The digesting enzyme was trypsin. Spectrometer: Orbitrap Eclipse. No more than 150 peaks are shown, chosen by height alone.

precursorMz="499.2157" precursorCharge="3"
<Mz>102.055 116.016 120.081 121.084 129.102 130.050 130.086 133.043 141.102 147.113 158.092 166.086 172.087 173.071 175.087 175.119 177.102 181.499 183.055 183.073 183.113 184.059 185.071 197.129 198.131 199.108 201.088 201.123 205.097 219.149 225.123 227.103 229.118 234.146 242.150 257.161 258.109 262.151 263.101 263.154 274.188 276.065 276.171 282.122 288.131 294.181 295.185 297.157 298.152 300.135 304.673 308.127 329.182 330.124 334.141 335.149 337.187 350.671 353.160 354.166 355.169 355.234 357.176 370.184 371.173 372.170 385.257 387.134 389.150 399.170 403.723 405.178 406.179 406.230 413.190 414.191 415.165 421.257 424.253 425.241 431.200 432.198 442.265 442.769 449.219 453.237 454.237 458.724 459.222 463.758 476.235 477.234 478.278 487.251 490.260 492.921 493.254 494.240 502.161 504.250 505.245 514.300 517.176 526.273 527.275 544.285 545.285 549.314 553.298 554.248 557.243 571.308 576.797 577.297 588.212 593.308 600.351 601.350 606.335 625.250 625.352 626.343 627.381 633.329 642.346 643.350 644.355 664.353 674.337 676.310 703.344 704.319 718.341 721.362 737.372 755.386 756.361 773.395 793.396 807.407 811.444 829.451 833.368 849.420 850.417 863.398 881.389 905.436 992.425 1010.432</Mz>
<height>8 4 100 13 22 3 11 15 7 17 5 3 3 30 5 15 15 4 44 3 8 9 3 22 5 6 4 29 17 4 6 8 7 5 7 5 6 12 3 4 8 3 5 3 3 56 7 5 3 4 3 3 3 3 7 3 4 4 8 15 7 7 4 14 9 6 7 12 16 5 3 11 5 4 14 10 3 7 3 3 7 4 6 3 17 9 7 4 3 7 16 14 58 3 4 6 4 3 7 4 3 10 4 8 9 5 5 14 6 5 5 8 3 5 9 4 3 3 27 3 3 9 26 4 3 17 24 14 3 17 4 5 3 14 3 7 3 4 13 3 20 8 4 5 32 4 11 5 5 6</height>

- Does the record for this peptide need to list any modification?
  Yes, specifically carbamidomethylation on C3 and carbamidomethylation on C6.

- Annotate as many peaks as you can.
  102.06 E immonium
120.08 F immonium
121.08 F immonium M+1
133.04 C(cam) immonium
158.09 y1-NH3
175.12 y1
201.12 a2
229.12 b2
257.16 y2-NH3
274.19 y2
371.17 internal IC(+57.02)P
387.13 internal C(+57.02)PE
389.15 b3
421.26 y3
478.28 y4
502.16 internal PEC(+57.02)D
549.31 y5
554.25 y10^2+
606.34 y6
721.36 y7
881.39 y8
992.43 y9-H2O
1010.43 y9

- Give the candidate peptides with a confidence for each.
  DIC(+57.02)PEC(+57.02)DGAGFVR
Estimated confidence: 99%